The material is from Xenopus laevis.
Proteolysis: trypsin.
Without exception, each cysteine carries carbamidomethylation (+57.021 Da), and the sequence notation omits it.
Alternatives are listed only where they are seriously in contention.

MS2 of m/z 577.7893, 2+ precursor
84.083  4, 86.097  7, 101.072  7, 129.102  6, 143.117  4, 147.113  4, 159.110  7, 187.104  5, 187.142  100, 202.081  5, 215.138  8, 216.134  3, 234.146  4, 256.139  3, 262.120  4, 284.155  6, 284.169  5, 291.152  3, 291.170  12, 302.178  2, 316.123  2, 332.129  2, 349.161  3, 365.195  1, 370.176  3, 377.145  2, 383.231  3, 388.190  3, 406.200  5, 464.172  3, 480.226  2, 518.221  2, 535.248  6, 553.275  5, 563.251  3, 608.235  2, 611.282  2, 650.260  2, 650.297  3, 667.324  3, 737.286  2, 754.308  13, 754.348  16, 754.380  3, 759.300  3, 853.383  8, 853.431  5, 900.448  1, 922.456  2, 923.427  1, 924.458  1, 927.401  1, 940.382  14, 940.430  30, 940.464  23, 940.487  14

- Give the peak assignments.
  187.142 (a2+), 940.430 (y9+), 754.348 (y7+), 291.170 (y3+), 215.138 (b2+), 853.383 (y8+), 86.097 (Imm-L/I), 129.102 (y1-H2O+), 284.155 (b3-H2O+), 535.248 (y5-H2O+), 553.275 (y5+), 406.200 (y4+), 202.081 (int(SN)), 234.146 (y2+), 262.120 (int(NF)), 84.083 (Imm-K-NH3), 147.113 (y1+), 383.231 (b4-H2O+), 667.324 (y6+), 216.134 (y2-H2O+), 388.190 (y4-H2O+), 922.456 (y9-H2O+), 377.145 (int(NFD)), 650.260 (y6-NH3+), 302.178 (b3+), 737.286 (y7-NH3+), 923.427 (y9-NH3+)

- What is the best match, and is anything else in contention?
  TISVSNFDGSK
Confidence: 99%

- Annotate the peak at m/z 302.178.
  m/z 302.178 is assigned as b3+, that is, the first 3 residues (TIS), charge 1+.

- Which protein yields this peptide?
  Very low-density lipoprotein receptor isoform X1 (vldlr.L, A0A1L8HY46), residues 537 to 547 (not unique: other genes encoding it, 2).

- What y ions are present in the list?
  y1, y2, y3, y4, y5, y6, y7, y8 and y9.

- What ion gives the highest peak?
  At m/z 187.142: a2+, corresponding to the first 2 residues (TI), charge 1+, minus CO.